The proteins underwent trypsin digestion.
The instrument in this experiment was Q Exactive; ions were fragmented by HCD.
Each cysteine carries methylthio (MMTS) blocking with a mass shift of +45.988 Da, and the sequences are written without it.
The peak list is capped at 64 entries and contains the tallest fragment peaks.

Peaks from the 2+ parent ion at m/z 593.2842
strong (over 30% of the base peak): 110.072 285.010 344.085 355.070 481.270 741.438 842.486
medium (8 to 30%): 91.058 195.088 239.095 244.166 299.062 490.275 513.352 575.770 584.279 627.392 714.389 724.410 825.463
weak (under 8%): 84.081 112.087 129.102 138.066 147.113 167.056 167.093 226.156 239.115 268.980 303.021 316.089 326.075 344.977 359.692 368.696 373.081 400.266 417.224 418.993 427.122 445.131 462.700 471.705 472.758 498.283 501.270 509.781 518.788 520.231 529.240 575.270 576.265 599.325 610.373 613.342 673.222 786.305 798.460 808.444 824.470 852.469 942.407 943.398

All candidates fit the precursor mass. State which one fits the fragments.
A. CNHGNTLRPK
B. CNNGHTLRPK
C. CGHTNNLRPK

Chosen: C (CGHTNNLRPK). Matched b and y ions stand at 10 for A, 10 for B and 16 for C.

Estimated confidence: confident, 99%
Peak assignments:
84.081 → imm. K-NH3
110.072 → imm. H
112.087 → imm. R-NH3
129.102 → y1-H2O
147.113 → y1
167.093 → int(GH-CO)
195.088 → int(GH)
226.156 → y2-H2O
239.115 → int(HT)
244.166 → y2
316.089 → a3
326.075 → b3-H2O
344.085 → b3
400.266 → y3
427.122 → b4-H2O
445.131 → b4
462.700 → b8-H2O++
471.705 → b8++
481.270 → y8-H2O++
490.275 → y8++
509.781 → y9-H2O++
513.352 → y4
518.788 → y9++
520.231 → b9++
584.279 → prec-H2O++
610.373 → y5-NH3
627.392 → y5
673.222 → b6
724.410 → y6-NH3
741.438 → y6
786.305 → b7
824.470 → y7-H2O
825.463 → y7-NH3
842.486 → y7
942.407 → b8